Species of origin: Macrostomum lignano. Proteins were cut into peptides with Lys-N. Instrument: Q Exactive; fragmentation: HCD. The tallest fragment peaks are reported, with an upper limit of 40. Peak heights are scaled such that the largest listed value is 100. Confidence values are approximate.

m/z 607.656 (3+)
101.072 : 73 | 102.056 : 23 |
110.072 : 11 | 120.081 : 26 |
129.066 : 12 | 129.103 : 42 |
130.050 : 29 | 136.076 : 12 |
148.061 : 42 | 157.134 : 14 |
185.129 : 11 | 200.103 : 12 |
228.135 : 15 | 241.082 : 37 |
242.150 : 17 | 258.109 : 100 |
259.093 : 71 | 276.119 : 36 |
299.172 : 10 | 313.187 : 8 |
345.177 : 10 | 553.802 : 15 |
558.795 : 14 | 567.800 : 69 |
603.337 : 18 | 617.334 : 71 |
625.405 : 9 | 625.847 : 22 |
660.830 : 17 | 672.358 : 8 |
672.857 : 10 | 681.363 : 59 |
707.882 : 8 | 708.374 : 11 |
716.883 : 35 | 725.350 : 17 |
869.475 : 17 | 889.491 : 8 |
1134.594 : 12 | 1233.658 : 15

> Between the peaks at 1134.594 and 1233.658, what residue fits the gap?
A difference of 99.064 is observed; it matches valine (V), residue mass 99.068.

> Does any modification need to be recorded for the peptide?
No modifications to list.

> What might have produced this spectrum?
KTDLRFQSSAVQALQE
P(correct): 0.99

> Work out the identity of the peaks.
m/z 148.06: y1
m/z 276.12: y2
m/z 345.18: b3
m/z 889.49: b7
m/z 1134.59: b10
m/z 567.80: b10++
m/z 1233.66: b11
m/z 617.33: b11++
m/z 681.36: b12++
m/z 716.88: b13++
m/z 130.05: y1-H2O
m/z 258.11: y2-H2O
m/z 259.09: y2-NH3
m/z 299.17: b5-NH3++
m/z 558.80: b10-H2O++
m/z 672.36: b12-H2O++
m/z 707.88: b13-H2O++
m/z 708.37: b13-NH3++
m/z 157.13: int(AL-CO)
m/z 185.13: int(AL)
m/z 200.10: int(QA)
m/z 228.14: int(VQ)
m/z 242.15: int(LQ)
m/z 313.19: int(QAL)
m/z 101.07: immonium Q
m/z 102.06: immonium E
m/z 120.08: immonium F
m/z 672.86: b12-H2O++ isotope

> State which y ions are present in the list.
y1 and y2.

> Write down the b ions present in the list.
b3, b7, b10, b11, b12 and b13.

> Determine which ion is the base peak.
The ion y2-H2O gives the peak at m/z 258.109; it corresponds to the last 2 residues (QE), charge 1+ after loss of water.